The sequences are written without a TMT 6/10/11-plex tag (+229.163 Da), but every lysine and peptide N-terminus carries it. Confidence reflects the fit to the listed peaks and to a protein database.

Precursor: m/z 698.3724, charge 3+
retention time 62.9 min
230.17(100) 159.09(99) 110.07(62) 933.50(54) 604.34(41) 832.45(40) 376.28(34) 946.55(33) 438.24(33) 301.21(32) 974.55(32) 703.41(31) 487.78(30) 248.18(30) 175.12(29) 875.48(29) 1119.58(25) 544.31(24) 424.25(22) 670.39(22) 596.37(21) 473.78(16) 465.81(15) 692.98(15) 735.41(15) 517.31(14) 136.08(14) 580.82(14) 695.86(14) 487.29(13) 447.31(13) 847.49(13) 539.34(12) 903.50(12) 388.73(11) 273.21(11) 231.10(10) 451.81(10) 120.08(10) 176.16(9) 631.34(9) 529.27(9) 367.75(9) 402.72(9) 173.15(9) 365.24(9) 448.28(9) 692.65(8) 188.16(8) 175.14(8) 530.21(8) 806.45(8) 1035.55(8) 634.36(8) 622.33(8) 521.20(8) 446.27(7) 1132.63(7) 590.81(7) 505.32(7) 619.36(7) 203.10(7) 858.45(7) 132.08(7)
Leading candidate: RETSTAVWTEVSATVAR
Confidence: near certain
Calculated mass: 2092.1116 Da
Error: -7.7 ppm
Share of listed intensity explained: 52%
Bonds covered: 10 of 16
From protein: Titin (TTN, A0A5F5PKC5)
Protein's organism: Equus caballus
Measured neutral mass: 2092.095 Da
Residues whose order the peaks leave open: R1-T5, T14-A16
Fragment annotation:
- 159.09: immonium W
- 175.12: y1
- 203.10: internal ET-CO
- 230.17: cleaved tag
- 231.10: internal ET
- 402.72: b5++
- 438.24: b6++
- 446.27: y4
- 487.78: b7++
- 517.31: y5
- 580.82: b8++
- 604.34: y6
- 622.33: b9-H2O++
- 631.34: b9++
- 695.86: b10++
- 832.45: y8
- 847.49: a6
- 858.45: b6-NH3
- 875.48: b6
- 933.50: y9
- 946.55: a7
- 974.55: b7
- 1119.58: y10
Probably co-isolated: KFPVFNPATEEK/3 at m/z 698.74, with y1 376.28, y2 505.32, y3 634.36, y4 735.41, y5 806.45, y6 903.50

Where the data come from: The sample material stems from Equus caballus. Sample conditions: strain: Warmblood; material: gluteus medius muscle; mixed groups: myofibrillar myopathy and control horses in one TMT10 set; extract: RIPA buffer protein extract, tryptic peptides. Digest: trypsin. The spectra were recorded on Q Exactive HF.